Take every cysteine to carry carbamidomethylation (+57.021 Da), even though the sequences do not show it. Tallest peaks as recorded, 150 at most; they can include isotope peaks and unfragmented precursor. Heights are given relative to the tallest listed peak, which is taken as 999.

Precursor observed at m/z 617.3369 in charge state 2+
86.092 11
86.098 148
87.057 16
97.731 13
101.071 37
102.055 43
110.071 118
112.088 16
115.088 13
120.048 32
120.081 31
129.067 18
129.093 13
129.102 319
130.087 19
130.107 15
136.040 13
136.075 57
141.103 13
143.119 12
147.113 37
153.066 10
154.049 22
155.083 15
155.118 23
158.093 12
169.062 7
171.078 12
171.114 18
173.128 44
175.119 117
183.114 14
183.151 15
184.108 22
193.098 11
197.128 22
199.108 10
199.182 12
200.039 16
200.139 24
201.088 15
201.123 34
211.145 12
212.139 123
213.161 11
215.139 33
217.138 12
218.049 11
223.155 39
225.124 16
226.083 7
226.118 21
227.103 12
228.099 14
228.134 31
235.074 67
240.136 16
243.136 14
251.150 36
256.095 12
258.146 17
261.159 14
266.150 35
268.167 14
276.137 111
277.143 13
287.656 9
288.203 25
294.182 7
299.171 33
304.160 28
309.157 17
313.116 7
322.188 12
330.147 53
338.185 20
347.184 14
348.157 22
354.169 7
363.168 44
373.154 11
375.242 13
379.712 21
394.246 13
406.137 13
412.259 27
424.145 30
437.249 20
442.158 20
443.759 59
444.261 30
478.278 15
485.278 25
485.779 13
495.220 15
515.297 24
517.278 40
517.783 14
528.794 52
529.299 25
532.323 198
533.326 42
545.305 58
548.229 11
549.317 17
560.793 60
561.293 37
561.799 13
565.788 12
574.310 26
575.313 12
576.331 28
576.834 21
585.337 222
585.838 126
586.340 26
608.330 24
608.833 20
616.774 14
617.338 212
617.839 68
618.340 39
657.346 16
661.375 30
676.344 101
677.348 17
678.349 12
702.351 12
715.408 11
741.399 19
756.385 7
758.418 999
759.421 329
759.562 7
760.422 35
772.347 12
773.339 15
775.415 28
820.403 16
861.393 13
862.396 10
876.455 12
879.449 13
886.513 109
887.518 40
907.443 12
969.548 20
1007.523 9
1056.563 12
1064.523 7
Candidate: LSM[Oxidation]KPEPLFR, probability 0.99
PTMs: oxidation on M3; Molecular formula: C56H92N14O15S; Monoisotopic mass: 1232.6587 Da; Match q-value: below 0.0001; Protein: Microtubule-associated protein 1B (Map1b, P14873); Position in protein: 391-400; Protein's organism: Mus musculus; Neutral mass: 1232.659 Da
Annotated peaks: 86.098: immonium L/I; 102.055: immonium E; 112.088: immonium R-NH3; 120.081: immonium F; 158.093: y1-NH3; 173.128: a2; 175.119: y1; 183.114: b2-H2O; 183.151: internal PL-CO; 199.108: internal PE-CO; 201.123: b2; 211.145: internal PL; 227.103: internal PE; 235.074: internal SM[Oxidation]; 261.159: internal LF; 276.137: internal M[Oxidation]K; 322.188: y2; 330.147: b3-H2O; 348.157: b3; 363.168: internal SM[Oxidation]K; 379.712: y6 2+; 443.759: y7 2+; 444.261: y7 2+ 13C; 485.278: y8-CH4SO 2+; 485.779: y8-CH4SO 2+ 13C; 515.297: y4-NH3; 517.278: y8 2+; 517.783: y8 2+ 13C; 528.794: y9-CH4SO 2+; 529.299: y9-CH4SO 2+ 13C; 532.323: y4; 533.326: y4 13C; 560.793: y9 2+; 561.293: y9 2+ 13C; 561.799: y9 2+ 13C2; 585.337: precursor-CH4SO 2+; 585.838: precursor-CH4SO 2+ 13C; 586.340: precursor-CH4SO 2+ 13C2; 608.330: precursor-H2O 2+; 608.833: precursor-H2O 2+ 13C; 617.338: precursor 2+; 617.839: precursor 2+ 13C; 618.340: precursor 2+ 13C2; 702.351: b6; 741.399: y6-NH3; 758.418: y6; 759.421: y6 13C; 760.422: y6 13C2; 886.513: y7; 887.518: y7 13C; 969.548: y8-CH4SO

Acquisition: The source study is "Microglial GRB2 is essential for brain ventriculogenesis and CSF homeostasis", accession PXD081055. Species of origin: Mus musculus. Whole brain lysed in RIPA, reduced, alkylated, chloroform/methanol precipitated, LysC/trypsin digested, C18 desalted; nanoLC (nanoACQUITY C18, 180 min gradient) on Q Exactive Plus, data-dependent top-20 HCD, label-free quantification. Proteins were digested with trypsin. MS2 spectra: HCD, acquired on Q Exactive Plus.